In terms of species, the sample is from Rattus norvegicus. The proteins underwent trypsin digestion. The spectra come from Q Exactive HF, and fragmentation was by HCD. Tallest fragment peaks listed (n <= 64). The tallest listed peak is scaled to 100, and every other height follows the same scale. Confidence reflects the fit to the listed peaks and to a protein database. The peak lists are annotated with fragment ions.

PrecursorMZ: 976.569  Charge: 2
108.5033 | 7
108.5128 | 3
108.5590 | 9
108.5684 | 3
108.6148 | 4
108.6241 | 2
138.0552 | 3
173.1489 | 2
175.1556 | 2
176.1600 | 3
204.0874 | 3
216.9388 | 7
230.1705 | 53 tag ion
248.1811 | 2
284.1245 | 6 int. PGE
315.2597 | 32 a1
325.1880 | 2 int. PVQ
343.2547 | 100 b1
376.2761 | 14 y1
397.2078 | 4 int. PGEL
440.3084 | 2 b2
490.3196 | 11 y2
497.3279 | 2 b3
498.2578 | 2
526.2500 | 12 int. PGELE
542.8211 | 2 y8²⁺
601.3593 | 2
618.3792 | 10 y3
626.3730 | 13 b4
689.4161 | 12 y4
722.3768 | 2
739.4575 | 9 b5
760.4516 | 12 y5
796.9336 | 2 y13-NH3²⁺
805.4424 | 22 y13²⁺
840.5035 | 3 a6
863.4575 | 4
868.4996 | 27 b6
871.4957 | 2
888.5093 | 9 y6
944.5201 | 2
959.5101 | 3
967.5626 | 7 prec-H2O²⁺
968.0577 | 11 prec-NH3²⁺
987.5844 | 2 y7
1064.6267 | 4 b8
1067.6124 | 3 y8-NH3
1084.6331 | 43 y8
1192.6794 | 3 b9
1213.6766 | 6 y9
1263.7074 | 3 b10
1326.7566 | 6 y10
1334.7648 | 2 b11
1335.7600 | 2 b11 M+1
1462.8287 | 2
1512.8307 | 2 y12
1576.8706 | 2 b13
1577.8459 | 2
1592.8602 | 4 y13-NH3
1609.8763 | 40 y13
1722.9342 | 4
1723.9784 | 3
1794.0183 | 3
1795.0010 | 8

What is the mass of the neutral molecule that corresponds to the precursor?
Evaluating 2 × (m/z − 1.00728) gives 1951.123 Da.

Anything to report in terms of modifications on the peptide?
Yes, record a TMT 6/10/11-plex tag on the N-terminus and a TMT 6/10/11-plex tag on K14.

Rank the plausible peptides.
[+229.1629]-LPGELEPVQAAQNK[+229.1629]
P(correct): 99%

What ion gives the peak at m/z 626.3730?
mz=626.3730; ion=b4; description=the first 4 residues (LPGE), charge 1+